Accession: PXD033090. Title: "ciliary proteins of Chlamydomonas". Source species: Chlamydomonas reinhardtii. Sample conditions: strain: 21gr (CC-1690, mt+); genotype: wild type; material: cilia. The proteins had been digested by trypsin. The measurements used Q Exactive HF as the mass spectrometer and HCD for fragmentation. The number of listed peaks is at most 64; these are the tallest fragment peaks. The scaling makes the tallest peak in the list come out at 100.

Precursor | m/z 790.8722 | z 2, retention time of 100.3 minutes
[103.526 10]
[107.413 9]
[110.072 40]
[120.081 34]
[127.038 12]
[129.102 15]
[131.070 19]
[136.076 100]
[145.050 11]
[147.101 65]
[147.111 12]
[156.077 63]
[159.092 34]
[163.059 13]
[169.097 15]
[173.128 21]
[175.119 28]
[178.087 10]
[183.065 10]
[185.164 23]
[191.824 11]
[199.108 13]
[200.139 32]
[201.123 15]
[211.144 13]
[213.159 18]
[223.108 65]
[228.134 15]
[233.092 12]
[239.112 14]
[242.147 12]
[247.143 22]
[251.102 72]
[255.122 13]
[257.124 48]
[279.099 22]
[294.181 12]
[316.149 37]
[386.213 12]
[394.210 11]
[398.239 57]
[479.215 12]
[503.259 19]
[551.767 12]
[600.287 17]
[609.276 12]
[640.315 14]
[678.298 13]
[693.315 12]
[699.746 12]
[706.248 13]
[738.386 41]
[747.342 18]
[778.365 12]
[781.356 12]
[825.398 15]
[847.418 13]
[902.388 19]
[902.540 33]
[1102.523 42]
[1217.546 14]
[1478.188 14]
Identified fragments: 156.077 [y1+ +H], 257.124 [y2+ +T], 503.259 [y4+ +FV], 640.315 [y5+ +H], 1102.523 [y9+], 551.767 [y9++], 1217.546 [y10+ +D], 609.276 [y10++], 251.102 [b2+ +YS], 479.215 [b4+ +ID], 778.365 [b7+ +PTT], 239.112 [y2-H2O+], 600.287 [y10-H2O++], 233.092 [b2-H2O+], 223.108 [a2+], 173.128 [internal SI-CO], 199.108 [internal PT], 201.123 [internal SI], 247.143 [internal FV], 316.149 [internal SID], 747.342 [internal PTTYHF], 110.072 [imm(H)], 120.081 [imm(F)], 136.076 [imm(Y)]
Shortlist: {"YSIDPTTYHFVTH": "high, 99%"}
Modified residues: none
Chemical formula: C74H101N17O22
Precursor error: -0.5 ppm
Bonds covered: 8 of 12
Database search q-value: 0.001
Cleavage: one end was not made by the enzyme